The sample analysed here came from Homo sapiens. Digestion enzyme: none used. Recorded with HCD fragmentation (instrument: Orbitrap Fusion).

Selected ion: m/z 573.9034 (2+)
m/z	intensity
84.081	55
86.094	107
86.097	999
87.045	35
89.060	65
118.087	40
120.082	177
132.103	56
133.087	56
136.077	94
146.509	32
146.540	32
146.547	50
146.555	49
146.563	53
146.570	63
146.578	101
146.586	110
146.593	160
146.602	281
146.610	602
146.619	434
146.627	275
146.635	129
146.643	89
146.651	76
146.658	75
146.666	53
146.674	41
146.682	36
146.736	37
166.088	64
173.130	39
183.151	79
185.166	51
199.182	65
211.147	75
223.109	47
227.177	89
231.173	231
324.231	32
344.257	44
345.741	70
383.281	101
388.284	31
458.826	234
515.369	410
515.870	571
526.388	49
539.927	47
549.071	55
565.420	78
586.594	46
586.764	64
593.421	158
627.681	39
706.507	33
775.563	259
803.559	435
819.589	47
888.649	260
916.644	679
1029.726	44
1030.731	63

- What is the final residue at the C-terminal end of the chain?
  V, that is, valine.

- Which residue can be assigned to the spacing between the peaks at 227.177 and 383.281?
  The interval measures 156.104 and matches arginine (R), residue mass 156.101.

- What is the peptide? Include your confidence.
  LLRPLPILLV
Reliability: firm, 99%
Next best: none

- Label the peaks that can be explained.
  m/z 118.087: y1
m/z 231.173: y2
m/z 344.257: y3
m/z 227.177: b2
m/z 383.281: b3
m/z 593.421: b5
m/z 345.741: b6^2
m/z 803.559: b7
m/z 916.644: b8
m/z 458.826: b8^2
m/z 1029.726: b9
m/z 515.369: b9^2
m/z 199.182: a2
m/z 565.420: a5
m/z 775.563: a7
m/z 888.649: a8
m/z 324.231: int. LPI
m/z 86.097: immonium L/I

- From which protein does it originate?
  Phosphatidylserine decarboxylase proenzyme, mitochondrial (PISD, Q9UG56), residues 63 to 72.